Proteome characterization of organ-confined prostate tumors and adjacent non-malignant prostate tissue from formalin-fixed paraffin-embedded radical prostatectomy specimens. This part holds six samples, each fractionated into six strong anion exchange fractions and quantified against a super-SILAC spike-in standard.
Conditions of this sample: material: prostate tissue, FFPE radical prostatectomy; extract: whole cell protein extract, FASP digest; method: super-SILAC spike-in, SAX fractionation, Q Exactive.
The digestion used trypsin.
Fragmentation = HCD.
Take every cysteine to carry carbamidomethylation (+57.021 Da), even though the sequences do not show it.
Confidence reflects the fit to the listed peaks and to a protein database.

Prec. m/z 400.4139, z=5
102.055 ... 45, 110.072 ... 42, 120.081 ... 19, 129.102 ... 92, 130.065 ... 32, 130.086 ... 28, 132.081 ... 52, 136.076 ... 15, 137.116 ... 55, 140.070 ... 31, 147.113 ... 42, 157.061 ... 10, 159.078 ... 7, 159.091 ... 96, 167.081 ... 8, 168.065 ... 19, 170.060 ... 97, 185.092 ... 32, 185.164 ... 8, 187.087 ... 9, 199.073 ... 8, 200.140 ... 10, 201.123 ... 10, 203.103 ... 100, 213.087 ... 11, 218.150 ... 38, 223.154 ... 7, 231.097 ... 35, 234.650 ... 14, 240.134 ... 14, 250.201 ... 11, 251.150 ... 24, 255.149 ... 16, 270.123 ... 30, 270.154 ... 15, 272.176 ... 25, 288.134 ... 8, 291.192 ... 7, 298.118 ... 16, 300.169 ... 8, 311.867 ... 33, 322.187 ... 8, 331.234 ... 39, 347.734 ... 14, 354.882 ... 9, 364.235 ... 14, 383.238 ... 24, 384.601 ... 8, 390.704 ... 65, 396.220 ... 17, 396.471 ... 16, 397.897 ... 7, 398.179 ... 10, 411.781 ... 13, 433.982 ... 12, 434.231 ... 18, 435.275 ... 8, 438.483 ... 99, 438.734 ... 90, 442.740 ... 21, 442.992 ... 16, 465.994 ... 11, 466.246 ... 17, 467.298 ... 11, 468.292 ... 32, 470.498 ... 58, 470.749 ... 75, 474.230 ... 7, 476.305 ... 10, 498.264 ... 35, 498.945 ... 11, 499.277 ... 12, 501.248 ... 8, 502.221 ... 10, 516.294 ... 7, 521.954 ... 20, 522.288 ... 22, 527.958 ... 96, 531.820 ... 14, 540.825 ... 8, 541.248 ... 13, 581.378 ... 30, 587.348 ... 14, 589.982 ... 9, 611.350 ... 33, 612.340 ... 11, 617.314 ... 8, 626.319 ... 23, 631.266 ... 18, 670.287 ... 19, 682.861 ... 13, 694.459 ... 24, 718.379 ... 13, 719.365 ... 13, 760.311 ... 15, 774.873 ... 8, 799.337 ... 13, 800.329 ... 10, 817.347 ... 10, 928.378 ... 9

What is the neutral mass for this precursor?
Multiplying (m/z − 1.00728) by 5 gives a neutral mass of 1997.033 Da.

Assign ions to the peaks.
102.055,Imm-E
110.072,Imm-H
129.102,y1-H2O
130.086,y1-NH3
147.113,y1
159.091,Imm-W
200.140,y2-H2O
201.123,y2-NH3
203.103,a2
213.087,b2-H2O
218.150,y2
231.097,b2
234.650,y4++
291.192,y5++
322.187,HLA internal
331.234,y3
347.734,y6++
364.235,LLH internal
411.781,y7++
435.275,LHLA internal
467.298,y8-H2O++
468.292,y4
476.305,y8++
498.945,y12+++
499.277,y12+++ M+1
527.958,y13+++
531.820,y9-H2O++
540.825,y9++
581.378,y5
589.982,y14+++
694.459,y6

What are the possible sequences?
TEWSREEEEKLLHLAK [0.99]

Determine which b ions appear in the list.
b2.

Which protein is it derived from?
Cell division cycle 5-like protein (CDC5L, Q99459), residues 61 to 76.